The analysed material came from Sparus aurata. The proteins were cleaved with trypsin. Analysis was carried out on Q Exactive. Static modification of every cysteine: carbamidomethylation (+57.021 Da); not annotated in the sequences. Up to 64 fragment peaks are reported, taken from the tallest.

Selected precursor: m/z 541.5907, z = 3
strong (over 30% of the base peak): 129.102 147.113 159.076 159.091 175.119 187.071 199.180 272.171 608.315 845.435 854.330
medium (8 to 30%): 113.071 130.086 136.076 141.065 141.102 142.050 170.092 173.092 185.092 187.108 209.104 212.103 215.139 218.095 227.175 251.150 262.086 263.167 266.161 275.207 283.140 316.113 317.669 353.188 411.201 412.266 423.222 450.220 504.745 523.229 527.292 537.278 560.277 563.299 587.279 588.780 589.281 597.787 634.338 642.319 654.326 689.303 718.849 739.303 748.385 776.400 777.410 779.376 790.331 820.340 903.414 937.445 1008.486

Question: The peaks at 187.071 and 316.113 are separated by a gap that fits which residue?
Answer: The gap equals 129.042 and corresponds to glutamate (E), which has a residue mass of 129.043.

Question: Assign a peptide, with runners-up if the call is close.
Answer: DAELWASAHDDHKK [99%]

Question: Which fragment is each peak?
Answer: 129.102 [y1-H2O]; 130.086 [y1-NH3]; 147.113 [y1]; 159.076 [a2]; 159.091 [imm W]; 187.071 [b2]; 275.207 [y2]; 316.113 [b3]; 412.266 [y3]; 504.745 [y9(2+)]; 527.292 [y4]; 588.780 [y10-H2O(2+)]; 589.281 [y10-H2O(2+) 13C]; 597.787 [y10(2+)]; 642.319 [y5]; 654.326 [y11(2+)]; 718.849 [y12(2+)]; 779.376 [y6]; 937.445 [y8]; 1008.486 [y9]
Probable second peptide in the scan: LHQSAAPAPNALSTDK [z=3] - 251.150 [b2]; 450.220 [y4]; 537.278 [b5]; 563.299 [y5]; 608.315 [b6]; 634.338 [y6]; 748.385 [y7]; 776.400 [b8]; 845.435 [y8]